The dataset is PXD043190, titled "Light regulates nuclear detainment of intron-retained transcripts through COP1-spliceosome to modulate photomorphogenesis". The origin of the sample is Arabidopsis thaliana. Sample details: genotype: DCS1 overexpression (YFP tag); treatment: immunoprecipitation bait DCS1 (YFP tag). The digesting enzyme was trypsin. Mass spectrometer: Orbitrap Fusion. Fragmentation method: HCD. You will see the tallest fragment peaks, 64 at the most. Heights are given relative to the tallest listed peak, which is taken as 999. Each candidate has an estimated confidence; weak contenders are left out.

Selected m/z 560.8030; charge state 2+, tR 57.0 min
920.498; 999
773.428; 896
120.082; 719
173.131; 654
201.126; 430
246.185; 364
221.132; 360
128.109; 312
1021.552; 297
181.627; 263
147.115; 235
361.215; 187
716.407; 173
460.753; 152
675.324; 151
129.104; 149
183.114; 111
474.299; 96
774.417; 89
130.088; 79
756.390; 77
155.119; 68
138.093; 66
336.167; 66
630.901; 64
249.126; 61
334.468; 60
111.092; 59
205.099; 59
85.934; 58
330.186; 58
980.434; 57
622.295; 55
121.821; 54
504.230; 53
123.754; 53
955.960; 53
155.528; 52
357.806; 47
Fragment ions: 120.082 -> F immonium | 129.104 -> y(1)-H2O | 130.088 -> y(1)-NH3 | 147.115 -> y(1) | 173.131 -> a(2) | 183.114 -> b(2)-H2O | 201.126 -> b(2) | 205.099 -> int(FG) | 221.132 -> int(TF-CO) | 246.185 -> y(2) | 249.126 -> int(TF) | 330.186 -> b(3)-H2O | 361.215 -> y(3) | 460.753 -> y(8)++ | 474.299 -> y(4) | 716.407 -> y(6) | 756.390 -> y(7)-NH3 | 773.428 -> y(7) | 920.498 -> y(8) | 1021.552 -> y(9)
Call: VTFGNQLDVK
Confidence: 0.99
Calculated mass: 1119.5924 Da
Precursor mass error: -0.9 ppm
Backbone bonds with an ion: 8 of 9
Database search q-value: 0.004
From protein: Probable voltage-gated potassium channel subunit beta (KAB1, O23016)
Cleavage: one end was not made by the enzyme
Order not shown by the fragments: N5-Q6